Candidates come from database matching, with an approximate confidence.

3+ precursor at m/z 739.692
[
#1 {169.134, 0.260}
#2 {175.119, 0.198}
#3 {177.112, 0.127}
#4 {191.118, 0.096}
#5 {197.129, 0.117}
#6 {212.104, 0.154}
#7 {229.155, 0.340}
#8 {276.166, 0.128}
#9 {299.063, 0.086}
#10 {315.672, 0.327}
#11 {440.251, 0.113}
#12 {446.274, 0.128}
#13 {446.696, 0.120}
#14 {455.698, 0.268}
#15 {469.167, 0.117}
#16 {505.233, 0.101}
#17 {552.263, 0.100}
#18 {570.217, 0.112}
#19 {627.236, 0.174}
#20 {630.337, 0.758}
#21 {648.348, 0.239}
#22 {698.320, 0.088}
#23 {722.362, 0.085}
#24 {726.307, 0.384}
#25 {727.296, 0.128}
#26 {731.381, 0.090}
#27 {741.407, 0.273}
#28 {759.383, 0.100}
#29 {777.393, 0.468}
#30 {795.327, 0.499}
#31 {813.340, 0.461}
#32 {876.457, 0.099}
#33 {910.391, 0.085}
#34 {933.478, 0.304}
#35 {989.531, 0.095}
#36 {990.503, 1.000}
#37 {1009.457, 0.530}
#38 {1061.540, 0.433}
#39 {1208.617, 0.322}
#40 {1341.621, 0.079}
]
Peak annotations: y1 +R at 175.119, y2 +T at 276.166, y4 +AV at 446.274, y5 +W[+15.9949] at 648.348, y6 +E at 777.393, y7 +V at 876.457, y8 +G at 933.478, y9 +G at 990.503, y10 +A at 1061.540, y11 +F at 1208.617, b4 at 469.167, b5 +T at 570.217, b6 +G at 627.236, b7 +V at 726.307, b8 +S at 813.340, b9 +P at 910.391, b9(2+) at 455.698, b10 +V at 1009.457, b10(2+) at 505.233, b14 at 1341.621, y5-18 at 630.337, y5-18(2+) at 315.672, y6-18 at 759.383, b8-18 at 795.327, b9-18(2+) at 446.696, int PV-28 at 169.134, int PV at 197.129
Best hit: SEHDTGVSPVFAGGVEW[+15.9949]AVTR (prob. 0.90)
Mods: oxidation on W17; Molecular formula: C97H145N27O33; Residues the ladder does not order: S1-D4, A18-V19

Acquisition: Digestion was done with trypsin. For these measurements the instrument was Orbitrap Exploris 240 and fragmentation was done by HCD.